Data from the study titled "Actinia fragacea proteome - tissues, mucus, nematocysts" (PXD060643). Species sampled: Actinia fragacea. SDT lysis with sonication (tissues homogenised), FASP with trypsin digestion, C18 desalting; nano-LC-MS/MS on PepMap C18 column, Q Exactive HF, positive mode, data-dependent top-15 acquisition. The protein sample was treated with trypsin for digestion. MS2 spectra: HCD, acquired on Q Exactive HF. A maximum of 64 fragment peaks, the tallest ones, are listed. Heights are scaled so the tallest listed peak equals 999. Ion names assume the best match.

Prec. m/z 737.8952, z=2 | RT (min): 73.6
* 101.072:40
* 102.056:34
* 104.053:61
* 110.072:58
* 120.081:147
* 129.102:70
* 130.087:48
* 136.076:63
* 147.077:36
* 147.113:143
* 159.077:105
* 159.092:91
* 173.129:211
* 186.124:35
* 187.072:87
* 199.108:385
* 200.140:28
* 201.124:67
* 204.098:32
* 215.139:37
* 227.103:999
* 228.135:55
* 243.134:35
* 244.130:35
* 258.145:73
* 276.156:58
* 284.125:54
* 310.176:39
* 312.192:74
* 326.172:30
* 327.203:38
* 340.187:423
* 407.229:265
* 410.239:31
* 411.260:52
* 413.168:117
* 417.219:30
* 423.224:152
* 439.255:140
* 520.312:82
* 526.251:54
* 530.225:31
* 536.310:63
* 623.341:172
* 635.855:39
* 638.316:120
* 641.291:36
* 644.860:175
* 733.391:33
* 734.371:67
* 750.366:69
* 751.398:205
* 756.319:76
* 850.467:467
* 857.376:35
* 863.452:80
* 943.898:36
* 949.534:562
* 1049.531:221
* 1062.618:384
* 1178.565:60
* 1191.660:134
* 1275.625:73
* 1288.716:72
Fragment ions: y1 +K 147.11, y2 +E 276.16, y3 +F 423.22, y4 +L 536.31, y5 +S 623.34, y6 +Q 751.40, y7 +V 850.47, y8 +V 949.53, y9 +I 1062.62, y10 +E 1191.66, y11 +P 1288.72, y11++ 644.86, b2 +DA 187.07, b3 +P 284.13, b4 +E 413.17, b5 +I 526.25, y1-H2O 129.10, y1-NH3 130.09, y2-H2O 258.15, y6-H2O 733.39, y6-NH3 734.37, y11-H2O++ 635.86, a2 159.08, int. SL-CO 173.13, int. PE-CO 199.11, int. VQ-CO 200.14, int. SL 201.12, int. EI-CO 215.14, int. PE 227.10, int. VQ 228.14, int. EI 243.13, int. VVQ 327.20, int. PEI 340.19, int. PEIV 439.26, immonium Q 101.07, immonium E 102.06, immonium F 120.08
Peptide call: DAPEIVVQSLFEK
Confidence: very strong
Modifications: none | Calculated mass: 1473.7715 Da | Mass error: +2.9 ppm | Bonds covered: 11 of 12 | Protein: Calcium-binding protein LPS1-alpha-like (LOC116299632, A0A6P8IDD9) | Location: 11-23 | Cleavage: one end was not made by the enzyme